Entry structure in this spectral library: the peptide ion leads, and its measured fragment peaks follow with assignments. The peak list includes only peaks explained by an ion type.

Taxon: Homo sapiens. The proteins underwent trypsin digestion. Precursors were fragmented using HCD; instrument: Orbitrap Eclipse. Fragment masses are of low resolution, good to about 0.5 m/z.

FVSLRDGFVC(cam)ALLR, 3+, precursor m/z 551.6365
935.60 <78> [y8]  753.49 <66> [y13++]  731.36 <51> [y6]
704.06 <1000> [y12++]  660.24 <106> [y11++]  632.31 <96> [y5]
603.74 <49> [y10++]  472.19 <80> [y4]  401.12 <48> [y3]
219.14 <210> [a2]  201.17 <74> [y3++]  175.09 <58> [y1]
120.11 <365> [immonium F]
How sure: 0.99

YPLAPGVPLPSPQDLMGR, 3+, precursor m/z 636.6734
1001.53 <235> [y9 iso1]  1000.55 <435> [y9]  908.51 <243> [b9]
903.45 <84> [y8]  816.69 <1000> [y7]  719.53 <128> [y6]
699.43 <165> [b7 iso1]  698.39 <561> [b7]  599.26 <59> [b6]
591.37 <78> [y5]  494.32 <72> [b10-H2O++]  476.28 <62> [y4]
445.24 <65> [b4]  408.82 <281> [y7++]  398.51 <84> [b8++]
363.29 <101> [y3]  157.14 <125> [y1-H2O]  136.05 <320> [immonium Y]
How sure: 0.98